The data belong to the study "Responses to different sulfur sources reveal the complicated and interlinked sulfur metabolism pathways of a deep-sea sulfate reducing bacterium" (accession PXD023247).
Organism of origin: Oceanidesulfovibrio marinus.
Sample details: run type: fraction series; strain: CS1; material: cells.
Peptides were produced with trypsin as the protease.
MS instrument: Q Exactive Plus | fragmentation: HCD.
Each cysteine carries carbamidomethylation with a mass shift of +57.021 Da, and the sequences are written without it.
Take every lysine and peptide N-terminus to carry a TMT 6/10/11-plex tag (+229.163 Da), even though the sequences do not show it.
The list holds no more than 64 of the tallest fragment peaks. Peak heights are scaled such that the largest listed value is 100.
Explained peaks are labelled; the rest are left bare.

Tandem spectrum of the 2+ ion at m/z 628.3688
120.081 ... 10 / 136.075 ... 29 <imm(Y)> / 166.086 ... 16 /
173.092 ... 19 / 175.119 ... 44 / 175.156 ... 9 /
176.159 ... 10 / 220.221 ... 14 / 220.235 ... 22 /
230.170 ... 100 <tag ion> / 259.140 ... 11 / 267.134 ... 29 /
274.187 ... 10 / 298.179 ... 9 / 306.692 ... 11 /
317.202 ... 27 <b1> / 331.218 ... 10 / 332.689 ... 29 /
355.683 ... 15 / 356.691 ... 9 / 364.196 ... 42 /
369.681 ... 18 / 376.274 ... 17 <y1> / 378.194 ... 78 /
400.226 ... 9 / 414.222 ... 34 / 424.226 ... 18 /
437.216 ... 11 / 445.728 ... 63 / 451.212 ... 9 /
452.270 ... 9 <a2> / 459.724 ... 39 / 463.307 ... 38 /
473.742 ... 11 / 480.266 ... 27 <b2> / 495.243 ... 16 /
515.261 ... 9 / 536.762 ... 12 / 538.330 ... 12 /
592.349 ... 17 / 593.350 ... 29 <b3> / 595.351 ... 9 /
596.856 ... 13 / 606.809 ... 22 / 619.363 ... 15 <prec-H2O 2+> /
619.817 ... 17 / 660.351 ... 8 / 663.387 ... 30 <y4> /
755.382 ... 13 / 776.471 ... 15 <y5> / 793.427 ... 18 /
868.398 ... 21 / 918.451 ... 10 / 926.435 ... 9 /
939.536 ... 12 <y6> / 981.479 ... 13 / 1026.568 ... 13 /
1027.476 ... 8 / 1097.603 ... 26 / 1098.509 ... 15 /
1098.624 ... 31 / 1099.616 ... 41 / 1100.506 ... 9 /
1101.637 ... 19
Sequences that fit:
#1 SYLSEAK, probability 0.90
Modified residues: only the fixed ones; Theoretical neutral mass: 1254.7225 Da; Share of listed intensity explained: 23%; Bond coverage: 4 of 6; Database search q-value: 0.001; Precursor neutral mass: 1254.723 Da